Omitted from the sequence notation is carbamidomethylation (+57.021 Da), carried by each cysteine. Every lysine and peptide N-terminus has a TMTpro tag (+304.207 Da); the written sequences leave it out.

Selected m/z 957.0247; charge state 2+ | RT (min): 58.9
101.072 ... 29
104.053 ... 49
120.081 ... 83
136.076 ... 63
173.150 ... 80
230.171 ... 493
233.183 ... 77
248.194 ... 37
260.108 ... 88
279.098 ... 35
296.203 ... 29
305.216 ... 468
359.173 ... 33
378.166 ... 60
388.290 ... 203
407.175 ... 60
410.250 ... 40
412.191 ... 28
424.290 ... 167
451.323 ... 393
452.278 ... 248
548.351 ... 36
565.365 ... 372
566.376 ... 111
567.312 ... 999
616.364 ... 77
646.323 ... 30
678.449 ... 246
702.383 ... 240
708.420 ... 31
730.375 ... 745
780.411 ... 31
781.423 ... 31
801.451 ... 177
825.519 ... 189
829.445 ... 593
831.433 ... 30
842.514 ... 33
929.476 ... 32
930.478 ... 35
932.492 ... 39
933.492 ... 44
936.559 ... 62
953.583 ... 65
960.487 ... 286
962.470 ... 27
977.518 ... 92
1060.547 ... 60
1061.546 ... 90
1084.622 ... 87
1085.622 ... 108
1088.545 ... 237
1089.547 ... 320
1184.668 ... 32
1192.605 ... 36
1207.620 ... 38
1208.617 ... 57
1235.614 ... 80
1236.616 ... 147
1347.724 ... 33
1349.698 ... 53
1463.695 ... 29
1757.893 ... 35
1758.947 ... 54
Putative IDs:
  FDYVMQFLNK (prob. 90%)
Calculated monoisotopic mass: 1912.0414 Da
Precursor error: -3.4 ppm
Intensity explained: 73%
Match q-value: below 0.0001
Order not fixed by the main ion series: F1-D2
Peaks accounted for: y1+ at 451.323, y2+ at 565.365, y3+ at 678.449, y4+ at 825.519, y5+ at 953.583, y6+ at 1084.622, b2+ at 567.312, b3+ at 730.375, b4+ at 829.445, b5+ at 960.487, b6+ at 1088.545, b7+ at 1235.614, y5-NH3+ at 936.559, a1+ at 424.290, a3+ at 702.383, a4+ at 801.451, a5+ at 932.492, a6+ at 1060.547, a7+ at 1207.620, int. MQ at 260.108, int. DY at 279.098, int. DYV at 378.166, int. MQF at 407.175, imm(Q) at 101.072, imm(M) at 104.053, imm(F) at 120.081, imm(Y) at 136.076, tag ion at 305.216, a5+ isotope at 933.492, y6+ isotope at 1085.622, b6+ isotope at 1089.547

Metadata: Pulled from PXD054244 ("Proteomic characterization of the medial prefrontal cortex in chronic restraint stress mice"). Taxonomy: Mus musculus. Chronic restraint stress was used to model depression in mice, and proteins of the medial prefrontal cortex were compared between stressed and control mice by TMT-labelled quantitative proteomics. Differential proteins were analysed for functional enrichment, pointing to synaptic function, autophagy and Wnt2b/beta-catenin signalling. Sample details: material: medial prefrontal cortex. The digest was prepared with trypsin. Run on Orbitrap Fusion Lumos.